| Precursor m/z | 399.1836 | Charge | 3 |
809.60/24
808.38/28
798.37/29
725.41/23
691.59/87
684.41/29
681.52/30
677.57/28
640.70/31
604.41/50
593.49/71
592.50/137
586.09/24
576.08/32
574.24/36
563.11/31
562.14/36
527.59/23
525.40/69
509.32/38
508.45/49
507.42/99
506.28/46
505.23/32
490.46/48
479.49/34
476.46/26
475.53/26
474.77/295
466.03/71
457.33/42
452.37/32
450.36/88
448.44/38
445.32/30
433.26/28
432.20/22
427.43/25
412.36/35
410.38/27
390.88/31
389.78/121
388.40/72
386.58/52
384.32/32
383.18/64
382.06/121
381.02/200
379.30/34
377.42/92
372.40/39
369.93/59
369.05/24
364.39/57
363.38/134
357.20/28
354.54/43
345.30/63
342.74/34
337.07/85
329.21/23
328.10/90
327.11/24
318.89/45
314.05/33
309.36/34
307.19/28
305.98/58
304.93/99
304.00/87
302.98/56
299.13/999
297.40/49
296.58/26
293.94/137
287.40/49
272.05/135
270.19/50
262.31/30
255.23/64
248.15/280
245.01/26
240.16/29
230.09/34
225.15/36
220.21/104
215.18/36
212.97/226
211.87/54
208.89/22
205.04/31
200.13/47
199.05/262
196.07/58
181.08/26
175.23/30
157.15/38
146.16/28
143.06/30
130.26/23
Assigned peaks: y1 175.23 | a2 220.21 | b2 248.15 | y2 262.31 | y6-H2O 2+ 293.94 | y3 363.38 | b3 377.42 | y4 450.36 | y9 2+ 474.77 | y5 507.42 | b5 592.50 | b5 M+1 593.49 | y6 604.41 | y7 691.59
Shortlist:
- SC(+57.02)EKSPGSTSR (firm)
Molecular formula: C45H78N16O20S
Precursor error: -0.8 ppm
Share of listed intensity explained: 24%
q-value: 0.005
Protein match: Probable helicase senataxin (Setx, A2AKX3)
Observed mass: 1194.529 Da

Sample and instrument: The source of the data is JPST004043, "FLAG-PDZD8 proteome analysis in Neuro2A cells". The origin of the sample is Mus musculus. Conditions of this sample: strain: Neuro2A; material: anti-FLAG immunoprecipitate from whole cell extract; extract: anti-FLAG affinity purification, SDS-PAGE. Proteins were digested with trypsin. These spectra were measured on LTQ Orbitrap. The fragment scans are low resolution (about ±0.5 m/z).